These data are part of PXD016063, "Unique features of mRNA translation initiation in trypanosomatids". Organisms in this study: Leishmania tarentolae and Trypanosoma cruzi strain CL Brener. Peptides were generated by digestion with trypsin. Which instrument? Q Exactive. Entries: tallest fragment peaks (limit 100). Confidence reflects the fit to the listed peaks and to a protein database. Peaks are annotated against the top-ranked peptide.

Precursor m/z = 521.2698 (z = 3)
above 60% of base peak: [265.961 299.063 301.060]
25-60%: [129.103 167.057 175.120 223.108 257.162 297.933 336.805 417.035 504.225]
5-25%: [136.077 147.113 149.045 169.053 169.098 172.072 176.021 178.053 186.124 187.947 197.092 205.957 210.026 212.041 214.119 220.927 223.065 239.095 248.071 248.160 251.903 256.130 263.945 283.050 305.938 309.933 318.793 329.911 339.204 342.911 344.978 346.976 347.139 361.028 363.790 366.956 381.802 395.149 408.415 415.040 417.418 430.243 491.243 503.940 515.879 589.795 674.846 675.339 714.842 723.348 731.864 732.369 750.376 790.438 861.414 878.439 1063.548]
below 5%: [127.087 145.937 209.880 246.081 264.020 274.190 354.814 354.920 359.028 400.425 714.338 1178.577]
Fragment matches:
129.103	y1-H2O
147.113	y1
186.124	a2
197.092	b2-NH3
214.119	b2
248.160	y2
589.795	y10(2+)
674.846	y12(2+)
723.348	y13-NH3(2+)
731.864	y13(2+)
732.369	y6-H2O
750.376	y6
861.414	y7-NH3
878.439	y7
1063.548	y9
1178.577	y10
Match: VNGLDGKQEMLETK
Probability correct: 0.90
Close rivals: none in contention
PTMs: none | Elemental formula: C65H112N18O24S | Calculated mass: 1560.7818 Da | Precursor error: +3.7 ppm | Precursor neutral mass: 1560.788 Da | Residues whose order the peaks leave open: G3-L4, G6-K7, E9-E12